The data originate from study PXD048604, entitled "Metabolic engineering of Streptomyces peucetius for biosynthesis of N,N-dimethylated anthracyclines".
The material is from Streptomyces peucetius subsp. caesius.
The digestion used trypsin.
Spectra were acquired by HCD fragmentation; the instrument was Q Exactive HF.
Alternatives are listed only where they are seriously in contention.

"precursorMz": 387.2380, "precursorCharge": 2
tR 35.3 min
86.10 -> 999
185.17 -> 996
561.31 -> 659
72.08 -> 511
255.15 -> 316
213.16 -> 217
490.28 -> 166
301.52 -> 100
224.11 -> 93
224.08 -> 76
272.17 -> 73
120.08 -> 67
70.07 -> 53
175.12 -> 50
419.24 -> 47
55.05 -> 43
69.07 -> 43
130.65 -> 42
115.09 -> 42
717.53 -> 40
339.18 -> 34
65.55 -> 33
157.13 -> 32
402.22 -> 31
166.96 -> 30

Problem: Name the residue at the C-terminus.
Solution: Arginine (R).

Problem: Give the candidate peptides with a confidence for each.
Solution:
1. VIAAFPR 99%

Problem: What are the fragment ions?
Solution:
70.07 → imm(P)
72.08 → imm(V)
86.10 → imm(L/I)
120.08 → imm(F)
175.12 → y1
185.17 → a2
213.16 → b2
255.15 → y2-NH3
272.17 → y2
402.22 → y3-NH3
419.24 → y3
490.28 → y4
561.31 → y5

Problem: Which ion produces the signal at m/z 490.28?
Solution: Peak m/z 490.28 -> y4: the last 4 residues (AFPR), charge 1+.

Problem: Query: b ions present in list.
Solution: b2.